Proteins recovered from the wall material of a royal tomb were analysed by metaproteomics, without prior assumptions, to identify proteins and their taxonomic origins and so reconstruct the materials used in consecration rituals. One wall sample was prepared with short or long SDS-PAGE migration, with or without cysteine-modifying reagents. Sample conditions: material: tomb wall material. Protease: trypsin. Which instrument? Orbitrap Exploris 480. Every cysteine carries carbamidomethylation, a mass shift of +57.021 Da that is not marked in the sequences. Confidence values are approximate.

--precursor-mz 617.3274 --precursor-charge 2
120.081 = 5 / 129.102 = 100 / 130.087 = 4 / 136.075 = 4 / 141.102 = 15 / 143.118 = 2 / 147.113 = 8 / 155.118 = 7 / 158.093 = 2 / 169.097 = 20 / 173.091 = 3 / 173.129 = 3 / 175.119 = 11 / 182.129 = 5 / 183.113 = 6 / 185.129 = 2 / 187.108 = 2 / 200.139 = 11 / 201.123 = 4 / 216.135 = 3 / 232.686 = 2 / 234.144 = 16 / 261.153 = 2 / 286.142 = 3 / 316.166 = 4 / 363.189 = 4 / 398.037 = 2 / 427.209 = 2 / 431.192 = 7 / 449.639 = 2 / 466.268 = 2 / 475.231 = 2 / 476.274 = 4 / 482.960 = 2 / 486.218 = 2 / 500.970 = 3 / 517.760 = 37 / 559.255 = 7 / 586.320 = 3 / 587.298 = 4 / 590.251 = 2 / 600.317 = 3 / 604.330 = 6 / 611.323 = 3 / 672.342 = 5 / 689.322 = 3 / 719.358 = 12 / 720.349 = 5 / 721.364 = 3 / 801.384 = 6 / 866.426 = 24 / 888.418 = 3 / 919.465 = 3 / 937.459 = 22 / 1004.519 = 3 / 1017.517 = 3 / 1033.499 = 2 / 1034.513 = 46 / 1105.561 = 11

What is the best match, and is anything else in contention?
KAPAFDQLESK (prob. 99%)

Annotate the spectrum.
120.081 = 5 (F immonium) / 129.102 = 100 (y1-H2O) / 130.087 = 4 (y1-NH3) / 136.075 = 4 (none) / 141.102 = 15 (internal AP-CO) / 143.118 = 2 (none) / 147.113 = 8 (y1) / 155.118 = 7 (none) / 158.093 = 2 (none) / 169.097 = 20 (internal AP) / 173.091 = 3 (none) / 173.129 = 3 (none) / 175.119 = 11 (none) / 182.129 = 5 (b2-H2O) / 183.113 = 6 (b2-NH3) / 185.129 = 2 (none) / 187.108 = 2 (none) / 200.139 = 11 (b2) / 201.123 = 4 (none) / 216.135 = 3 (y2-H2O) / 232.686 = 2 (none) / 234.144 = 16 (y2) / 261.153 = 2 (none) / 286.142 = 3 (none) / 316.166 = 4 (internal PAF) / 363.189 = 4 (y3) / 398.037 = 2 (none) / 427.209 = 2 (none) / 431.192 = 7 (internal PAFD) / 449.639 = 2 (none) / 466.268 = 2 (none) / 475.231 = 2 (none) / 476.274 = 4 (y4) / 482.960 = 2 (none) / 486.218 = 2 (internal DQLE) / 500.970 = 3 (none) / 517.760 = 37 (y9++) / 559.255 = 7 (internal PAFDQ) / 586.320 = 3 (y5-H2O) / 587.298 = 4 (y5-NH3) / 590.251 = 2 (none) / 600.317 = 3 (none) / 604.330 = 6 (y5) / 611.323 = 3 (none) / 672.342 = 5 (none) / 689.322 = 3 (none) / 719.358 = 12 (y6) / 720.349 = 5 (none) / 721.364 = 3 (none) / 801.384 = 6 (none) / 866.426 = 24 (y7) / 888.418 = 3 (none) / 919.465 = 3 (y8-H2O) / 937.459 = 22 (y8) / 1004.519 = 3 (none) / 1017.517 = 3 (none) / 1033.499 = 2 (none) / 1034.513 = 46 (y9) / 1105.561 = 11 (y10)